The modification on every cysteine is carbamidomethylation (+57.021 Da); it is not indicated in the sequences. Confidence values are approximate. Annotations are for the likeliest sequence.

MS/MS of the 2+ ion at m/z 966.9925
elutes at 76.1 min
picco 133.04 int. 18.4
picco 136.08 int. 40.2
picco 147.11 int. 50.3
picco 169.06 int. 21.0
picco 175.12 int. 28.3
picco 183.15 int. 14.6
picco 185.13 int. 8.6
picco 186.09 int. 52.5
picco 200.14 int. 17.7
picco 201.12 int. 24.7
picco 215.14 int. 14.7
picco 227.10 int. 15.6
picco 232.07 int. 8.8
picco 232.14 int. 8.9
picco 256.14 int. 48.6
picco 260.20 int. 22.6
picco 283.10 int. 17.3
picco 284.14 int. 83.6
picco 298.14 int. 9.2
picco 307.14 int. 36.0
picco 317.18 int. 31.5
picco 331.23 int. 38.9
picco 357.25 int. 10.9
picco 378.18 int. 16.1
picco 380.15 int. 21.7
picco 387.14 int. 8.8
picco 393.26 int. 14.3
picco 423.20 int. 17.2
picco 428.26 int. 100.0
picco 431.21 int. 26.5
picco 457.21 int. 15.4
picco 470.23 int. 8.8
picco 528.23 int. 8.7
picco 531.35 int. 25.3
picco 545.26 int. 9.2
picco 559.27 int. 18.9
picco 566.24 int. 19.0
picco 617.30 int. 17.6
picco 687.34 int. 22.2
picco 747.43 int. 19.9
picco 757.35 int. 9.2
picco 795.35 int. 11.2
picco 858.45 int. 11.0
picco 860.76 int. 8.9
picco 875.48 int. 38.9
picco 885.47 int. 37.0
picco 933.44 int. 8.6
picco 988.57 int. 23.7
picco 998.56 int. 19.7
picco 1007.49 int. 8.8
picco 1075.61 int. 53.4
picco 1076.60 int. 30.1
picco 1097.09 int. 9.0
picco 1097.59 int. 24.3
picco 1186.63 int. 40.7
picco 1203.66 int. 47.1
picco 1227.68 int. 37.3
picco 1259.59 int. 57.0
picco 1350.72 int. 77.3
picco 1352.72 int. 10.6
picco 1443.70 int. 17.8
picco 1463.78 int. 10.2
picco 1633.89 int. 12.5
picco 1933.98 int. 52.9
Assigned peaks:
1350.72  y12
1075.61  y10
186.09  b2
147.11  y1
1203.66  y11
1186.63  y11-17
331.23  y3
875.48  y8
431.21  int. PWF
531.35  y5
988.57  y9
260.20  y2
380.15  b4-17
169.06  b2-17
747.43  y7
566.24  b5-17
559.27  int. PWFQ
283.10  b3-17
858.45  y8-17
Assignment: GQNPWFQSIQTDTVAIK
Chance of being right: 99%
PTMs: none
Molecular formula: C87H133N23O27
Calculated mass: 1931.9741 Da
Mass error: -1.9 ppm
Backbone bonds with an ion: 11 of 16
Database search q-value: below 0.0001
Precursor neutral mass: 1931.970 Da
Residues whose order the peaks leave open: G1-Q2, N3-W5, T11-D12, T13-V14

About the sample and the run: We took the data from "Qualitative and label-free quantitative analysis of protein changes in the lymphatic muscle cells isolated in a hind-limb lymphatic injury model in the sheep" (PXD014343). Sample origin: Ovis aries. Sample details: material: primary lymphatic muscle cells (cultured); medium: DMEM high glucose with 10% fetal bovine serum; pooling: cells pooled from three sheep by leg of origin. Protease for the digest: trypsin. Spectrometer: Q Exactive.